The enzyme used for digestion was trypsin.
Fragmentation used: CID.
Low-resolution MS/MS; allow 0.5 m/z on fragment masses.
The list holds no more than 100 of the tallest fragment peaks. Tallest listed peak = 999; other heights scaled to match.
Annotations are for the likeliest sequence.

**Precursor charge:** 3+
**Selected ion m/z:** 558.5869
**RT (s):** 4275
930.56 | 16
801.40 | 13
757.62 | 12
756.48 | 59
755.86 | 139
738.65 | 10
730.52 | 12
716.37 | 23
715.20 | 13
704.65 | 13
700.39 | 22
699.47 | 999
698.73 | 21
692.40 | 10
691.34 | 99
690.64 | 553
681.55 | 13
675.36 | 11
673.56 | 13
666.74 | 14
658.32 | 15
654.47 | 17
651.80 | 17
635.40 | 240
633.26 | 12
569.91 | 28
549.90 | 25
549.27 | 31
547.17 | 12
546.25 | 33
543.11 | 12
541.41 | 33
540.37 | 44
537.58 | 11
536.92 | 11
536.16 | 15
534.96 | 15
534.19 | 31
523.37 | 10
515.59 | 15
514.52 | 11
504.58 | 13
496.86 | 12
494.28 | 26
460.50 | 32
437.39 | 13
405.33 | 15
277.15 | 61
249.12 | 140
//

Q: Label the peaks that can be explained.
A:
ion	m/z
y4	494.28
y8 2+	534.19
y9 2+ +A	569.91
y10 2+ +M	635.40
y11 2+ +Q	699.47
b2 +YL	277.15
y11-H2O 2+	690.64
a2	249.12

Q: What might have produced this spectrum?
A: YLQMAHEFC[Carbamidomethyl]PYSK (99%)

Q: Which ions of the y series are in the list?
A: y4, y8, y9, y10 and y11.

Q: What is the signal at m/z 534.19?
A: The peak at m/z 534.19 is y8 2+: the last 8 residues (HEFCPYSK), charge 2+.